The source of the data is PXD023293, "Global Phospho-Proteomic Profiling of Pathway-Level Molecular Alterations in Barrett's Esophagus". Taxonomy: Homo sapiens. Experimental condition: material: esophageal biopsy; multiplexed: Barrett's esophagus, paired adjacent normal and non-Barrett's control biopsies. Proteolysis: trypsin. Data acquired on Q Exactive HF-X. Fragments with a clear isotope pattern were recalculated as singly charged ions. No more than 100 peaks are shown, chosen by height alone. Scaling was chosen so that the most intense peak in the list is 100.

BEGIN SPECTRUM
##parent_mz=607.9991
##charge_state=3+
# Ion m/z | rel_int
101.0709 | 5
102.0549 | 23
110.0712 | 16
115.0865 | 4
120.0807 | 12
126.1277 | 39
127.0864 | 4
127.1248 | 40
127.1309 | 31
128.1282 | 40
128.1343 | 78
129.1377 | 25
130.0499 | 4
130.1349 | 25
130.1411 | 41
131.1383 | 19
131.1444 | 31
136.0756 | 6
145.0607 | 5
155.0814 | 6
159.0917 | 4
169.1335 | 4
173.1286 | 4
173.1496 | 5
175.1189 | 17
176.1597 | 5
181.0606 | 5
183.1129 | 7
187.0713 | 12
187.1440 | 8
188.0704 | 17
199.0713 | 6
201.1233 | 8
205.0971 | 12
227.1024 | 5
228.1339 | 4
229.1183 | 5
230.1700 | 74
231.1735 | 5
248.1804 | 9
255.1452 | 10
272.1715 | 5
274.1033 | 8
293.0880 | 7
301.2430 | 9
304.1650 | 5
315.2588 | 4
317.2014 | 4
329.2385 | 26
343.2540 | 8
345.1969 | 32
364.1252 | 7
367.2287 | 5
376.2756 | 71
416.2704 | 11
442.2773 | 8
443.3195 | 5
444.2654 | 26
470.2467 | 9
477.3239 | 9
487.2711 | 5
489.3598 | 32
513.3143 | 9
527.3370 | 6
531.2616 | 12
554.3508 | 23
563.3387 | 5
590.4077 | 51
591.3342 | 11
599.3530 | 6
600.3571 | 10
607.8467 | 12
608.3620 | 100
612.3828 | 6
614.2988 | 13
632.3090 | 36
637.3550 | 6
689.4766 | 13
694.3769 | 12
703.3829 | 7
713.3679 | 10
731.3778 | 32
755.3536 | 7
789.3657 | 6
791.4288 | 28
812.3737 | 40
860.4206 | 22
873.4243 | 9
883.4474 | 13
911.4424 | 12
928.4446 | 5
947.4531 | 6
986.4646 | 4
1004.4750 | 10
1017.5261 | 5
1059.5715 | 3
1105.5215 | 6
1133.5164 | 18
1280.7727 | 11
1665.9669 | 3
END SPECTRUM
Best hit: [+229.1629]-DGETVESGEVTIK[+229.1629] (prob. 0.99)
Elemental formula: C72[13C]8H134N16[15N]2O29
Theoretical neutral mass: 1820.9773 Da
Precursor mass error: -1.0 ppm
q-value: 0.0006
Protein: Sulfite oxidase, mitochondrial (SUOX, P51687)
Position in protein: 434-446
Organism: Homo sapiens
Observed mass: 1820.975 Da
Order taken from the database: G2-E3
Peak annotations:
* 376.2756 = y1
* 489.3598 = y2
* 590.4077 = y3
* 689.4766 = y4
* 345.1969 = b1
* 531.2616 = b3
* 632.3090 = b4
* 731.3778 = b5
* 860.4206 = b6
* 947.4531 = b7
* 1004.4750 = b8
* 1133.5164 = b9
* 614.2988 = b4-H2O
* 713.3679 = b5-H2O
* 986.4646 = b8-H2O
* 317.2014 = a1
* 703.3829 = a5
* 1105.5215 = a9
* 274.1033 = ESG internal
* 102.0549 = E immonium
* 230.1700 = intact tag
* 126.1277 = tag reporter
* 127.1248 = tag reporter
* 127.1309 = tag reporter
* 128.1282 = tag reporter
* 128.1343 = tag reporter
* 129.1377 = tag reporter
* 130.1349 = tag reporter
* 130.1411 = tag reporter
* 131.1383 = tag reporter
* 131.1444 = tag reporter
* 231.1735 = intact tag isotope